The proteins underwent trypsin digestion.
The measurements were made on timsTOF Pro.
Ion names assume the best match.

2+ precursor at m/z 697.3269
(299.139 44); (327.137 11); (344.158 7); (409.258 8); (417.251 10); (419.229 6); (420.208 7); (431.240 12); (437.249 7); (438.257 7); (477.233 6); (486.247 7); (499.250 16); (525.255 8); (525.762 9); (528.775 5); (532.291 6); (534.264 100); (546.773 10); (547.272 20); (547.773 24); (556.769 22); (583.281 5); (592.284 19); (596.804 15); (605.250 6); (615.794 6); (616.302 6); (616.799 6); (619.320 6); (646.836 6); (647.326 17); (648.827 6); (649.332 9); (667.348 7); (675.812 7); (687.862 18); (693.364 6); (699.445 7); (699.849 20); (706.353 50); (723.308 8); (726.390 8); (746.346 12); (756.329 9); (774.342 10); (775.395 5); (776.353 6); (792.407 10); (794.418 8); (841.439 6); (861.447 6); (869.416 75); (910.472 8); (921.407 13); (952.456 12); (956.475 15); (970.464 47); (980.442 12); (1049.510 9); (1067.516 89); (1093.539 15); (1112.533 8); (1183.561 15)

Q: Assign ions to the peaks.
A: 431.240 = y3 | 532.291 = y4 | 619.320 = y5 | 706.353 = y6 | 869.416 = y7 | 970.464 = y8 | 1067.516 = y9 | 534.264 = y9++ | 615.794 = y10++ | 327.137 = b2 | 952.456 = y8-H2O | 1049.510 = y9-H2O | 525.255 = y9-H2O++ | 299.139 = a2 | 525.762 = y9-H2O++ isotope

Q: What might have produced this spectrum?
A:
1. YYPTYSSTHFK (very high)

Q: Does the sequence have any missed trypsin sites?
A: The peptide contains none.